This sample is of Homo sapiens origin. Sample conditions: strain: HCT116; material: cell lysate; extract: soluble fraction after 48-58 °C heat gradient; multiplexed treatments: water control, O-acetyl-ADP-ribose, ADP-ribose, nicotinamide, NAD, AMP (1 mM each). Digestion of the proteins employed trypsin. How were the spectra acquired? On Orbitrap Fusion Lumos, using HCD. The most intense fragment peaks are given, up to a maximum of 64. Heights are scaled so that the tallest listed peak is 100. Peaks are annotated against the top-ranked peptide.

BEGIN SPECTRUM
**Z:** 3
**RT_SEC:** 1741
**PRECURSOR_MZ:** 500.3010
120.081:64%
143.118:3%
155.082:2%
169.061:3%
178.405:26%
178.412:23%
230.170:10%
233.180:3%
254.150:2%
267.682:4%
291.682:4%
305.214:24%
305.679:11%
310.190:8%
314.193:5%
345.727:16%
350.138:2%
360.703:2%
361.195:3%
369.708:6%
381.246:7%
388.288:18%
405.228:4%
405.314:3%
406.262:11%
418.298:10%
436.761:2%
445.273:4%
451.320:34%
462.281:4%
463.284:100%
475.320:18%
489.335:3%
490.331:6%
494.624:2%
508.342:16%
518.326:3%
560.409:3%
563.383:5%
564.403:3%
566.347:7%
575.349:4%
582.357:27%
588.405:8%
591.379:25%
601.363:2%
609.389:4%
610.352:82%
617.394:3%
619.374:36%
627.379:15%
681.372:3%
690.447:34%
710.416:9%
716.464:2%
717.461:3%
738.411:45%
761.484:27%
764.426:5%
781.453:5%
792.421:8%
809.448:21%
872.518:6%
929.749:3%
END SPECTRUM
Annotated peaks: 451.32 [y1] | 508.34 [y2] | 591.38 [y3] | 690.45 [y4] | 345.73 [y4^2+] | 761.48 [y5] | 381.25 [y5^2+] | 445.27 [y6^2+] | 406.26 [b1] | 463.28 [b2] | 610.35 [b3] | 738.41 [b4] | 809.45 [b5] | 490.33 [y2-H2O] | 872.52 [y6-NH3] | 436.76 [y6-NH3^2+] | 792.42 [b5-NH3] | 582.36 [a3] | 710.42 [a4] | 781.45 [a5] | 494.62 [parent-NH3^3+] | 254.15 [int(AVT(-18.01))] | 120.08 [imm F] | 305.21 [cleaved tag]
Rank 1: (+304.21)-TGFQAVT(-18.01)GK(+304.21) (fairly confident, 90%)
Precursor error: +0.7 ppm; Intensity explained: 67%; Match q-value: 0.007; Stretches of unproven order: none